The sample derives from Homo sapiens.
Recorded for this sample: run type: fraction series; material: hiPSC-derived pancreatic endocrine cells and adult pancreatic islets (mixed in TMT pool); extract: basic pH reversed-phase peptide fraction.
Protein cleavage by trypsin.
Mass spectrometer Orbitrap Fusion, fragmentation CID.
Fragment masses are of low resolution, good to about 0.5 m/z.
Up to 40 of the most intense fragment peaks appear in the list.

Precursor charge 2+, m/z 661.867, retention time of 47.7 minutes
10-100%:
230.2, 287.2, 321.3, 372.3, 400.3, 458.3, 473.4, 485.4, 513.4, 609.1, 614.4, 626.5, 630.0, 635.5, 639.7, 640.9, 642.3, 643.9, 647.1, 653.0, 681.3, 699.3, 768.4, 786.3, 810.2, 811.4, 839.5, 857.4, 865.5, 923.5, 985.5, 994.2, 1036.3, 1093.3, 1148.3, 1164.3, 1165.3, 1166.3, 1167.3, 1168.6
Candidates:
#1 [+229.1629]-GLIEGSAQYR, very strong
Monoisotopic mass: 1321.7193 Da
Share of listed intensity explained: 56%
Bonds covered: 8 of 9
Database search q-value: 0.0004
Source protein: Protein ecdysoneless homolog (ECD, O95905)
Residues: 348-357
Organism: Homo sapiens
Neutral mass: 1321.719 Da
Order taken from the database: Y9-R10
Annotation: 681.3: y6, 810.2: y7, 923.5: y8, 287.2: b1, 400.3: b2, 513.4: b3, 642.3: b4, 699.3: b5, 786.3: b6, 857.4: b7, 985.5: b8, 768.4: b6-H2O, 839.5: b7-H2O, 372.3: a2, 485.4: a3, 614.4: a4, 653.0: precursor-H2O²⁺, 811.4: y7 13C